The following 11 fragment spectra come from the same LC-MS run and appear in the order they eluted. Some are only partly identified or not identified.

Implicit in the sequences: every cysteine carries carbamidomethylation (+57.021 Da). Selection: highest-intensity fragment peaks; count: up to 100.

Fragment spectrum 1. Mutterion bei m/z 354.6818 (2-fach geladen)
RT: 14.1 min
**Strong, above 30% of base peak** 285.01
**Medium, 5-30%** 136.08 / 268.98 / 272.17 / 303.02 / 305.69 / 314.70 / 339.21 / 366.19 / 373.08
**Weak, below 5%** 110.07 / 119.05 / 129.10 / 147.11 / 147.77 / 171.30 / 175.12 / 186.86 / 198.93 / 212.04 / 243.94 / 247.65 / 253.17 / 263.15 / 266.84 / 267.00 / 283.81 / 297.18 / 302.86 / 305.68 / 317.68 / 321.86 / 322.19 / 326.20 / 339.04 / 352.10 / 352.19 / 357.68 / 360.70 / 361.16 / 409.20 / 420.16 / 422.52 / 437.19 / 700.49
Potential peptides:
  GHAGNPR [moderate]
Neutral mass: 707.349 Da
Ion assignments:
110.07 immonium H
175.12 y(1)
272.17 y(2)
409.20 a(5)
420.16 b(5)-NH3
437.19 b(5)

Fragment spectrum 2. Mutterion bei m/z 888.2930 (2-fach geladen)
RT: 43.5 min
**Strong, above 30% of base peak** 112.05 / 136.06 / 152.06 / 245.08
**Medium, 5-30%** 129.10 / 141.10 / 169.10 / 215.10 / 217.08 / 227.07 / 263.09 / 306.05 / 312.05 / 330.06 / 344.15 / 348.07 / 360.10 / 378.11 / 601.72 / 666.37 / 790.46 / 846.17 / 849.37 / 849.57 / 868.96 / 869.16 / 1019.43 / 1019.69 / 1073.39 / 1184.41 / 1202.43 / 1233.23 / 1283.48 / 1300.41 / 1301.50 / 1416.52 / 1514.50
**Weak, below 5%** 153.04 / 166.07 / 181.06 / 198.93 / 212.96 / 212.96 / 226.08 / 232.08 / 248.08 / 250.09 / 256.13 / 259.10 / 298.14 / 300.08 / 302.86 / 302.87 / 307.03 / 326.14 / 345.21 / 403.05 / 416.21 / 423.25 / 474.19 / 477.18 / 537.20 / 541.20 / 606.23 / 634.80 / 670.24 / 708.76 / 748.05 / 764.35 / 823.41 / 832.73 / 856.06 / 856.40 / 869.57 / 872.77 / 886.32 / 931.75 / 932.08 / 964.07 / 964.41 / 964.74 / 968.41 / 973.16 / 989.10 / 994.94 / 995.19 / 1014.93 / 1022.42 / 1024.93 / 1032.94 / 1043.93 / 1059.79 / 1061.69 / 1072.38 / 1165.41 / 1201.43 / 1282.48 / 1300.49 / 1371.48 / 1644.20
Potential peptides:
  GGGSGGGEES[Phospho]EGEEVDED [strong]
PTMs: phosphorylation on S10
Calculated monoisotopic mass: 1774.5691 Da
Matched intensity: 16%
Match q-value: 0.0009
Neutral mass: 1774.571 Da
Ion assignments:
245.08 y(2)-H2O
259.10 b(4)
263.09 y(2)
360.10 y(3)-H2O
378.11 y(3)
477.18 y(4)
541.20 b(8)-H2O
606.23 y(5)
670.24 b(9)-H2O
886.32 b(11)-H3PO4
1072.38 b(13)-H3PO4
1201.43 b(14)-H3PO4
1300.49 b(15)-H3PO4

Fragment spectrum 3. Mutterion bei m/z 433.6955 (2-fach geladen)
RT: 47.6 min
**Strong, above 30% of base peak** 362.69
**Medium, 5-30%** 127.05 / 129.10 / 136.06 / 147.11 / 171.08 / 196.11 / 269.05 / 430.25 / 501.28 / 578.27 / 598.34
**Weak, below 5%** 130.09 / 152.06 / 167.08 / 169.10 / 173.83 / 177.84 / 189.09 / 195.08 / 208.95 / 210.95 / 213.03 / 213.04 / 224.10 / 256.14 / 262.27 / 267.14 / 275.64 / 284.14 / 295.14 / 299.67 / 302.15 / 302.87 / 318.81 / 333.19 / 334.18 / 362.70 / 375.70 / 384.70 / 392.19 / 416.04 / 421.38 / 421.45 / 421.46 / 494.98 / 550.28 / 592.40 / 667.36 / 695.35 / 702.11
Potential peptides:
  TS[Phospho]PAPWK [very strong]
PTMs: phosphorylation on S2
Calculated monoisotopic mass: 865.3735 Da
Matched intensity: 32%
Neutral mass: 865.376 Da
Ion assignments:
129.10 y(1)-H2O
130.09 y(1)-NH3
147.11 y(1)
171.08 b(2)-H3PO4
269.05 b(2)
299.67 y(5)++
333.19 y(2)
334.18 y(6)-H3PO4++
384.70 prec-H3PO4++
430.25 y(3)
501.28 y(4)
598.34 y(5)
667.36 y(6)-H3PO4

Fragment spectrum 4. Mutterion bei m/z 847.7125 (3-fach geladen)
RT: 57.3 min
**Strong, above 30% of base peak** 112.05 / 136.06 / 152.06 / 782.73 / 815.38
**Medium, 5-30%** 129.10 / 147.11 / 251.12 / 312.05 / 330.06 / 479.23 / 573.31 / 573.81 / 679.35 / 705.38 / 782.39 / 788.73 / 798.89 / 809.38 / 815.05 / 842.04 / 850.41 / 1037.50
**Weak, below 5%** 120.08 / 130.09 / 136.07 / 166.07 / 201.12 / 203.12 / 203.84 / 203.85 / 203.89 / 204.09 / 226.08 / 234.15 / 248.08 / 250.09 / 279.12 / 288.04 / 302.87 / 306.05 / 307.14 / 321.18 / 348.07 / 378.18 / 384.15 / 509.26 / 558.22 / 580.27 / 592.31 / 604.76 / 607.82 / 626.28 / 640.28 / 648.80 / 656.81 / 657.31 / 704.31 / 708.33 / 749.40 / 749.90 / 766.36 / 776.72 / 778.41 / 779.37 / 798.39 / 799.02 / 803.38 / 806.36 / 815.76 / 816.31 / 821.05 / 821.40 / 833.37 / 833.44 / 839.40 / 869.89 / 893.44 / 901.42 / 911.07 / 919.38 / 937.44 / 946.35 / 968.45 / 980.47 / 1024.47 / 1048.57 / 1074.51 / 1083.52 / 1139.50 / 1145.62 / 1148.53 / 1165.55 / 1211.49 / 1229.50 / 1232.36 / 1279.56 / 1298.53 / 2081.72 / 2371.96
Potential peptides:
  FMEQSRS[Phospho]PSVS[Phospho]PSKQPVSTSSK [moderate]
  FMEQS[Phospho]RSPSVS[Phospho]PSKQPVSTSSK [very weak]
Same sequence; the site is what is uncertain.
Neutral mass: 2540.116 Da
Ion assignments, taking the likeliest candidate:
120.08 immonium F
129.10 y(1)-H2O
130.09 y(1)-NH3
147.11 y(1)
234.15 y(2)
251.12 a(2)
279.12 b(2)
321.18 y(3)
509.26 y(5)
573.31 y(11)++
573.81 y(11)++ isotope
607.82 y(12)-H3PO4++
656.81 y(12)++
657.31 y(12)++ isotope
705.38 y(7)
749.40 y(15)-H3PO4++
749.90 y(15)-H3PO4++ isotope
798.39 y(15)++
798.89 y(15)++ isotope
815.05 prec-H3PO4+++
833.44 y(8)
842.04 prec-NH3+++
869.89 b(15)-H3PO4++
946.35 b(7)
1048.57 y(10)
1145.62 y(11)
1148.53 y(21)-H3PO4++
1211.49 b(10)-H2O
1229.50 b(10)
1298.53 b(11)-H3PO4

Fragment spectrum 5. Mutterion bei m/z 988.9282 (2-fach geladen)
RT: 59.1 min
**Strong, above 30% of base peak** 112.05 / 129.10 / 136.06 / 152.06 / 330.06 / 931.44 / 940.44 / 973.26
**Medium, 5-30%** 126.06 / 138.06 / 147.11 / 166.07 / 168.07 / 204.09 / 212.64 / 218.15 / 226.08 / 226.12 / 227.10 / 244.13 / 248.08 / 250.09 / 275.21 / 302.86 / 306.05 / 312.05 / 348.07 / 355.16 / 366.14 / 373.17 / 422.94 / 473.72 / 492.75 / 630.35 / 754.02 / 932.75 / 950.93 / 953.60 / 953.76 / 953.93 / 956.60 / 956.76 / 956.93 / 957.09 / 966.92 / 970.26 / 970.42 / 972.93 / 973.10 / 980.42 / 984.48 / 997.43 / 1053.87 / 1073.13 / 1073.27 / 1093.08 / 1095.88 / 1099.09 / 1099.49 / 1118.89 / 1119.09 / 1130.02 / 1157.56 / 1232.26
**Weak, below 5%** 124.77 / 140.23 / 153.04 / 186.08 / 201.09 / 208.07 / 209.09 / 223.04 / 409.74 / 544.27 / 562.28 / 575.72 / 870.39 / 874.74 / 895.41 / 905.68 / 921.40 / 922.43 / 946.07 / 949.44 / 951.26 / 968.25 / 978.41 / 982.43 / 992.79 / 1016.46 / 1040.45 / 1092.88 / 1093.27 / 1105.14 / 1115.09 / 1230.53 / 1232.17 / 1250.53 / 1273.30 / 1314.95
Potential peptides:
  KDSFSQESS[Phospho]PSSPSDLAK [very weak]
  KDSFSQES[Phospho]SPSSPSDLAK [very weak]
  KDSFSQESSPSS[Phospho]PSDLAK [very weak]
  KDSFSQESSPS[Phospho]SPSDLAK [very weak]
Same sequence; the site is what is uncertain.
Neutral mass: 1975.842 Da
Ion assignments, taking the likeliest candidate:
129.10 y(1)-H2O
147.11 y(1)
218.15 y(2)
226.12 b(2)-H2O
227.10 b(2)-NH3
244.13 b(2)
630.35 y(6)
978.41 b(9)-H3PO4
980.42 prec-NH3++

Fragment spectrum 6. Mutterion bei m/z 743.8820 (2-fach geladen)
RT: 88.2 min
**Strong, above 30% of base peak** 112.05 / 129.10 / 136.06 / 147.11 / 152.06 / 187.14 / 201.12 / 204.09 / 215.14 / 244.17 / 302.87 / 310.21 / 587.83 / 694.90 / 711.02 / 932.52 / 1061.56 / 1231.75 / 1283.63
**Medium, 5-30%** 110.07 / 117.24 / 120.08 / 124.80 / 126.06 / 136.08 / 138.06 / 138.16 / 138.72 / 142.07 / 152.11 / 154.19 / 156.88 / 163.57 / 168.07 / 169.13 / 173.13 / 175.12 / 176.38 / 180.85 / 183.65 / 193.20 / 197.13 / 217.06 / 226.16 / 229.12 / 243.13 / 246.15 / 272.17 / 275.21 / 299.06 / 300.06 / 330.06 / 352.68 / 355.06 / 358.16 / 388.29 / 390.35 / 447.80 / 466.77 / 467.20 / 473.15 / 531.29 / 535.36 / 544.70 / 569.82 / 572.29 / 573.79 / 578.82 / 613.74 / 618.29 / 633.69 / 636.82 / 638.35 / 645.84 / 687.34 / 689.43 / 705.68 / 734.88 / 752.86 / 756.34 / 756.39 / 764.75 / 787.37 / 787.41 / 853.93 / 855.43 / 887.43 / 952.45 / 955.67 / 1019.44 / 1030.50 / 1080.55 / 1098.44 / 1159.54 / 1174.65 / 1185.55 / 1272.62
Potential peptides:
  LTLEDQAT[Phospho]FIKK [very strong]
PTMs: phosphorylation on T8
Calculated monoisotopic mass: 1485.7480 Da
Matched intensity: 38%
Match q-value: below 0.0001
Neutral mass: 1485.749 Da
Ion assignments:
120.08 immonium F
129.10 y(1)-H2O
147.11 y(1)
187.14 a(2)
197.13 b(2)-H2O
215.14 b(2)
275.21 y(2)
310.21 b(3)-H2O
358.16 int. LED
388.29 y(3)
466.77 y(8)-H3PO4++
531.29 y(9)-H3PO4++
535.36 y(4)
572.29 b(5)
587.83 y(10)-H3PO4++
636.82 y(10)++
638.35 y(11)-H3PO4++
687.34 y(11)++
689.43 y(6)-H3PO4
694.90 prec-H3PO4++
734.88 prec-H2O++
787.41 y(6)
932.52 y(8)-H3PO4
1030.50 y(8)
1061.56 y(9)-H3PO4
1159.54 y(9)
1174.65 y(10)-H3PO4
1272.62 y(10)

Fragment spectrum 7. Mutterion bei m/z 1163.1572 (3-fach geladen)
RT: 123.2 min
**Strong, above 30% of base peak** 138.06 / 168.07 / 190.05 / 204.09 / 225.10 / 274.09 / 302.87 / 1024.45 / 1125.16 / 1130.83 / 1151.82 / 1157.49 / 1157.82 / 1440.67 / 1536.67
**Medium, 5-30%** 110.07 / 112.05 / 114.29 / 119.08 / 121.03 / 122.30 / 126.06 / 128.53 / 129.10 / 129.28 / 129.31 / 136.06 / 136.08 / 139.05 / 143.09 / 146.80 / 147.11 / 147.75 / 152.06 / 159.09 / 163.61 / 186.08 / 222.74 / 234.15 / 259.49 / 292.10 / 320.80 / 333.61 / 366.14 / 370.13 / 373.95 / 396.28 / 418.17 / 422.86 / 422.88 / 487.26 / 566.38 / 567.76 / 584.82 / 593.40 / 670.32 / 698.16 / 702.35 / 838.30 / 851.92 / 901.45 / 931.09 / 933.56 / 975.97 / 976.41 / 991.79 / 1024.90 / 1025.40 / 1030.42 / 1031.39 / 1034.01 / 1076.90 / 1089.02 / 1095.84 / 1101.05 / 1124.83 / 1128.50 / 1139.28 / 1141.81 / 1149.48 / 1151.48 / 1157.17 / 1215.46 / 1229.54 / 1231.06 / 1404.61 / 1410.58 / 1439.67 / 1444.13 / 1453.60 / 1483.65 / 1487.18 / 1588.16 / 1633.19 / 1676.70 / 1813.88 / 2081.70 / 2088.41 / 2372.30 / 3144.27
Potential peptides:
  HSAESSTSEDNS[Phospho]PEHPYLPLVTDEDSWYSK [weak]
  HSAESSTSEDNSPEHPY[Phospho]LPLVTDEDSWYSK [very weak]
Same sequence; the site is what is uncertain.
Neutral mass: 3486.450 Da
Ion assignments, taking the likeliest candidate:
110.07 immonium H
129.10 y(1)-H2O
136.08 immonium Y
147.11 y(1)
159.09 immonium W
204.09 b(4)-H2O++
225.10 b(2)
234.15 y(2)
670.32 y(5)
838.30 b(15)++
1024.45 b(19)-H3PO4++
1024.90 b(18)++
1025.40 b(18)++ isotope
1031.39 b(10)
1157.49 prec-NH3+++
1157.82 prec-NH3+++ isotope
1229.54 y(10)
1439.67 y(12)
1440.67 y(12) isotope
1588.16 y(27)-NH3++

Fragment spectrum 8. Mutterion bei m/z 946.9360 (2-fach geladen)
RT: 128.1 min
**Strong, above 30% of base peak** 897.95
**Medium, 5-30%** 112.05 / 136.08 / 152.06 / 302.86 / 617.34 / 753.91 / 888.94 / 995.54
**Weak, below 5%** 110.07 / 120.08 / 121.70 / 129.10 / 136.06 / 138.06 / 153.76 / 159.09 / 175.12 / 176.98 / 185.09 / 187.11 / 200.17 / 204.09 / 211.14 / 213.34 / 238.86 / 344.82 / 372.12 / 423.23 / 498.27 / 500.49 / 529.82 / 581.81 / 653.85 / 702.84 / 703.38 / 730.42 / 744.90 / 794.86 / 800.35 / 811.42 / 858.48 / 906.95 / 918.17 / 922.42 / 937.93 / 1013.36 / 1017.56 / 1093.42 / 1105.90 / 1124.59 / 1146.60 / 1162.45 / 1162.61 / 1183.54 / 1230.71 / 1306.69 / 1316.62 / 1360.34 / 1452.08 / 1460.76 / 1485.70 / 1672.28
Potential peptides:
  [Acetyl]-MDTVS[Phospho]LEHQIQSVQR [very strong]
PTMs: acetylation on the N-terminus and phosphorylation on S5
Calculated monoisotopic mass: 1891.8499 Da
Matched intensity: 56%
Neutral mass: 1891.857 Da
Ion assignments:
110.07 immonium H
175.12 y(1)
187.11 int. SV
372.12 b(3)-H2O
498.27 y(8)++
617.34 y(5)
653.85 y(11)-H3PO4++
702.84 y(11)++
703.38 y(12)-H3PO4++
730.42 y(6)
753.91 y(13)-H3PO4++
800.35 b(7)-H3PO4
811.42 y(14)-H3PO4++
858.48 y(7)
897.95 prec-H3PO4++
937.93 prec-H2O++
995.54 y(8)
1124.59 y(9)
1306.69 y(11)-H3PO4

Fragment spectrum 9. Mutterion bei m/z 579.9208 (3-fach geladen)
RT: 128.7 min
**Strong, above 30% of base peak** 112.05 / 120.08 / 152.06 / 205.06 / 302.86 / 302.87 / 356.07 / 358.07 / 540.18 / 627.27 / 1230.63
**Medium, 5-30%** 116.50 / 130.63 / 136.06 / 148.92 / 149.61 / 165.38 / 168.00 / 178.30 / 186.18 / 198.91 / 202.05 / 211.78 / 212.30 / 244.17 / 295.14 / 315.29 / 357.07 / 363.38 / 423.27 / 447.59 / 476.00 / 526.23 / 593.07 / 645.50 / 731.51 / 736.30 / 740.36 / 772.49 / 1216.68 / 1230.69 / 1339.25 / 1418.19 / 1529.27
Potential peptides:
  GM[Oxidation]YDGPVFDLTTT[Phospho]PK [strong]
  GM[Oxidation]YDGPVFDLTT[Phospho]TPK [very weak]
Same sequence; the site is what is uncertain.
PTMs: oxidation on M2 and phosphorylation on T13
Calculated monoisotopic mass: 1736.7369 Da
Matched intensity: 26%
Neutral mass: 1736.741 Da
Ion assignments, taking the likeliest candidate:
120.08 immonium F
205.06 b(2)
244.17 y(2)
526.23 y(4)
540.18 b(5)
627.27 y(5)
736.30 b(7)
740.36 y(6)

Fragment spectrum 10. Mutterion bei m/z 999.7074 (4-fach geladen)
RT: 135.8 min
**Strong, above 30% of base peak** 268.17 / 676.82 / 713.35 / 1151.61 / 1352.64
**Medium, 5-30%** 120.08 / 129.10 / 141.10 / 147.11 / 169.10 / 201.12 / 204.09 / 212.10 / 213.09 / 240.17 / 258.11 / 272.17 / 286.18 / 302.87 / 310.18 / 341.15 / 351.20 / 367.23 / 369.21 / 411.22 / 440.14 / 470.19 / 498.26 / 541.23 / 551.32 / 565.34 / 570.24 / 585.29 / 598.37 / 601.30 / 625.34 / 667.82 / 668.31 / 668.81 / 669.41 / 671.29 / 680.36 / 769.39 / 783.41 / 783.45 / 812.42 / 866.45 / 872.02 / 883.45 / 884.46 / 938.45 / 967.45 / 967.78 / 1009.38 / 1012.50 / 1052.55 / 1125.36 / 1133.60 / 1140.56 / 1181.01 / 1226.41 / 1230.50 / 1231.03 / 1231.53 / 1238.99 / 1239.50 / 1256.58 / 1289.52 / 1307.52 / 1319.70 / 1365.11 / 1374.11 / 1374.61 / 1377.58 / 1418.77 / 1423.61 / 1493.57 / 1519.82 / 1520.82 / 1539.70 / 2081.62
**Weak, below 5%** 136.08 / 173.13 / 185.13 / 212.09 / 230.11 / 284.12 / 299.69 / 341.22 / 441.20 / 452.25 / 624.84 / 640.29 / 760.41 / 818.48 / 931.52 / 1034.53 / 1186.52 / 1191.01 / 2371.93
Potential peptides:
  GPSPLVTMTPAVPAVTPVDEES[Phospho]SDGEPDQEAVQSSTYK [weak]
  GPSPLVTMTPAVPAVTPVDEESS[Phospho]DGEPDQEAVQSSTYK [weak]
Same sequence; the site is what is uncertain.
Neutral mass: 3994.800 Da
Ion assignments, taking the likeliest candidate:
129.10 y(1)-H2O
136.08 immonium Y
141.10 int. PA-CO
147.11 y(1)
169.10 int. PA
173.13 int. VT-CO
201.12 int. VT
213.09 int. PD
230.11 int. QE-CO
258.11 int. QE
268.17 int. PAV
284.12 int. GEP
310.18 y(2)
341.15 int. PDQ
367.23 int. VPAV
369.21 int. TPAV
411.22 y(3)
441.20 int. PVDE
452.25 b(5)
470.19 int. EPDQ
498.26 y(4)
541.23 int. PDQEA
551.32 b(6)
565.34 int. PAVTPV
570.24 int. PVDEE
585.29 y(5)
640.29 int. PDQEAV
667.82 y(12)-H2O++
668.31 y(12)-NH3++
668.81 y(12)-NH3++ isotope
676.82 y(12)++
713.35 y(6)
783.41 b(8)
812.42 y(7)
866.45 b(9)-H2O
883.45 y(8)
884.46 b(9)
1012.50 y(9)
1034.53 b(11)-H2O
1052.55 b(11)
1133.60 b(12)-H2O
1140.56 y(10)
1151.61 b(12)
1230.50 y(22)-NH3++
1238.99 y(22)++
1239.50 y(22)++ isotope
1289.52 y(23)++
1319.70 b(14)
1352.64 y(12)
1374.11 y(26)-H3PO4++
1374.61 y(26)-H3PO4++ isotope
1418.77 b(15)
1519.82 b(16)
1520.82 b(16) isotope

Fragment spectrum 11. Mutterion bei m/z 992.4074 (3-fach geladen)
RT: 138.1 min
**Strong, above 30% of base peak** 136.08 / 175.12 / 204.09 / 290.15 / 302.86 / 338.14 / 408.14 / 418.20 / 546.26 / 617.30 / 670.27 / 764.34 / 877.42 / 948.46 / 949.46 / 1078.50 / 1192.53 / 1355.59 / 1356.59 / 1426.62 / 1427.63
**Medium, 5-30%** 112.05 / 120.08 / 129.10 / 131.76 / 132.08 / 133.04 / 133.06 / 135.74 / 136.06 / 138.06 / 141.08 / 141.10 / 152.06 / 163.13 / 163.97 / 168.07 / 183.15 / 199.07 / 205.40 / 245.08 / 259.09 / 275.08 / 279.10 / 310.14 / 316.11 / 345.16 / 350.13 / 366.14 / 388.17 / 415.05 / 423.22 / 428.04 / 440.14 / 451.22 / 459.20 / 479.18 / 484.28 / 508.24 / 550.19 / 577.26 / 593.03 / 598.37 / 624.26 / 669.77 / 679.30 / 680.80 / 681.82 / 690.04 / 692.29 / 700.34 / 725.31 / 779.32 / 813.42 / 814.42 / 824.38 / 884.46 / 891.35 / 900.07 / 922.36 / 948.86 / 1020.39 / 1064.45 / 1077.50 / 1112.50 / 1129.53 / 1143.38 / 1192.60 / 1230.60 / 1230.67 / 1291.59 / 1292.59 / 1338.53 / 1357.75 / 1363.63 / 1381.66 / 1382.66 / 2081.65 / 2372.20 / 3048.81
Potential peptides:
  [Gln->pyro-Glu]-QEPLGS[Phospho]DSEGVNCLAYDEAIM[Oxidation]AQQDR [moderate]
  [Gln->pyro-Glu]-QEPLGSDS[Phospho]EGVNCLAYDEAIM[Oxidation]AQQDR [very weak]
Same sequence; the site is what is uncertain.
Neutral mass: 2974.200 Da
Ion assignments, taking the likeliest candidate:
133.04 immonium C(cam)
136.08 immonium Y
175.12 y(1)
290.15 y(2)
310.14 a(3)
316.11 int. DEA
338.14 b(3)
345.16 int. CLA
350.13 int. AYD
388.17 int. NCL
408.14 int. YDE
418.20 y(3)
423.22 a(4)
451.22 b(4)
459.20 int. NCLA
479.18 int. AYDE
508.24 b(5)
546.26 y(4)
550.19 int. PLGS[Phospho]D
577.26 b(6)-H3PO4
617.30 y(5)
692.29 b(7)-H3PO4
700.34 y(6)-CH4SO
764.34 y(6)
779.32 b(8)-H3PO4
813.42 y(7)-CH4SO
877.42 y(7)
884.46 y(8)-CH4SO
948.46 y(8)
949.46 y(8) isotope
1064.45 b(11)-H3PO4
1077.50 y(9)
1078.50 y(9) isotope
1192.53 y(10)
1291.59 y(11)-CH4SO
1292.59 y(11)-CH4SO isotope
1338.53 b(13)-H3PO4
1355.59 y(11)
1426.62 y(12)
1427.63 y(12) isotope

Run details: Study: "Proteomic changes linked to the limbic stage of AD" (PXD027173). Sample: Homo sapiens. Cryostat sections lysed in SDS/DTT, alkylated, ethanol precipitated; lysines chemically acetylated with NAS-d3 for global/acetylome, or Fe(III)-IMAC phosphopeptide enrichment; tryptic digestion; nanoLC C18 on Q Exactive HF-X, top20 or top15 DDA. Recorded for this sample: material: brain tissue, entorhinal cortex; clinical group: Alzheimer's disease (Braak stage III-IV); extract: Fe(III)-IMAC phosphopeptide enrichment. Digest: trypsin. Peptides were fragmented with HCD.